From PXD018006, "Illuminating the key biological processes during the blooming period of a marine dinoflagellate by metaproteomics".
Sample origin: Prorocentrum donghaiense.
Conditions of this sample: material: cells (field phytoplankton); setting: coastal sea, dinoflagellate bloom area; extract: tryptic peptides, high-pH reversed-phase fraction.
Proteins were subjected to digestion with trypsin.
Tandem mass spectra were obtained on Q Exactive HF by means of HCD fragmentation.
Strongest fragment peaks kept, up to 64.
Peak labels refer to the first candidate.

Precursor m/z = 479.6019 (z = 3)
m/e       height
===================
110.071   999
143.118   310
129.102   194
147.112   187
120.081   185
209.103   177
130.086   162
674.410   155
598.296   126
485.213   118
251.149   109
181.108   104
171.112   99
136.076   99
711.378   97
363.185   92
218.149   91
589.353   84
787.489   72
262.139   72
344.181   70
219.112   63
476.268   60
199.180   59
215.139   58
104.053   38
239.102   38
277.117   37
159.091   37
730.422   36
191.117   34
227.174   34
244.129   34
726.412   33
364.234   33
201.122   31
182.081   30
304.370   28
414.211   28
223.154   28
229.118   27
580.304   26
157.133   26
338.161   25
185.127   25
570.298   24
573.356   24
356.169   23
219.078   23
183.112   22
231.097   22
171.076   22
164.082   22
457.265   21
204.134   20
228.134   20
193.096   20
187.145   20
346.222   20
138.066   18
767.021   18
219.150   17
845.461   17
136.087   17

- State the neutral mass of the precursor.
  That works out to 1435.784 Da: (m/z − 1.00728) × 3.

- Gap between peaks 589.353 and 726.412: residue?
  That is a gap of 137.059, so it matches histidine (H) (residue mass 137.059).

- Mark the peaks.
  Imm-H 110.071 | Imm-F 120.081 | y1-H2O 129.102 | y1-NH3 130.086 | y1 147.112 | a2 181.108 | int LT-CO 187.145 | int AF-CO 191.117 | int II-CO 199.180 | b2 209.103 | int LT 215.139 | int AF 219.112 | int IH-CO 223.154 | int II 227.174 | y2-H2O 244.129 | int IH 251.149 | y2 262.139 | int FE 277.117 | b3-H2O 338.161 | b3 356.169 | y3 363.185 | int IIH 364.234 | y4 476.268 | b4 485.213 | a5 570.298 | y5 589.353 | b5 598.296 | b6 711.378 | y6 726.412

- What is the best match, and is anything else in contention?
  HAFEIIHLLTDK 99%

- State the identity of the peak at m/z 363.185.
  At m/z 363.185 the ion is y3, which denotes the last 3 residues (TDK), charge 1+.

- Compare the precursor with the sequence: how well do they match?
  The calculated value is m/z 479.6014, and the resulting error is +1.1 ppm.

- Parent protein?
  Small ribosomal subunit protein uS7 domain-containing protein (PCOR1329_LOCUS67788, A0ABN9WM38, Prorocentrum cordatum), residues 244 to 255; it is shared, with other genes numbering 3.